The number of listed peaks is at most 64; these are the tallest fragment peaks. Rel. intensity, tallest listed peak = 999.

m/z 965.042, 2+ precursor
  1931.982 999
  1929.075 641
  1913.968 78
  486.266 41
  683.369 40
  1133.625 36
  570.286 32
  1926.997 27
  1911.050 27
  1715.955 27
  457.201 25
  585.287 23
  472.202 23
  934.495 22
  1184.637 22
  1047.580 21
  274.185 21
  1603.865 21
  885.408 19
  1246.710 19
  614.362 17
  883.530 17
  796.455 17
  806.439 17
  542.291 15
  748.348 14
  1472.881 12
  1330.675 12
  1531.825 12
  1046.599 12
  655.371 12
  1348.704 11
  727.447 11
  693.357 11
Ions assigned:
274.185 → y2 +VR
486.266 → y4 +PD
614.362 → y5 +K
727.447 → y6 +L
883.530 → y8 +GV
1046.599 → y9 +Y
1133.625 → y10 +S
1246.710 → y11 +I
1472.881 → y13 +LL
1715.955 → y15 +QD
457.201 → b4
570.286 → b5 +L
683.369 → b6 +L
796.455 → b7 +I
1184.637 → b11-18
542.291 → a5
655.371 → a6
1929.075 → parent
Best match: NVQDLLISYGVLKPDVR (prob. 0.90)
PTMs: none | Formula: C87H145N23O26 | Theoretical neutral mass: 1928.0731 Da | Matched intensity: 43% | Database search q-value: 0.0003 | Source protein: PMS1 homolog 1, mismatch repair system component (Pms1, Q8K119) | Position in protein: 171-187 | Order not fixed by the main ion series: N1-V2, Q3-D4, G10-V11, P14-D15, V16-R17

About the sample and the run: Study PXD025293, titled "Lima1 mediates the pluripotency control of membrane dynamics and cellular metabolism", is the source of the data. The sample under study is from Mus musculus. Recorded for this sample: treatment: proximity-dependent biotinylation of Lima1 interactors; extract: anti-biotin antibody enrichment of biotinylated peptides. Proteolytic enzyme: trypsin. Instrument of acquisition: timsTOF Pro. Peaks come from MaxQuant's processed lists, in which most multiply charged fragments are given as 1+.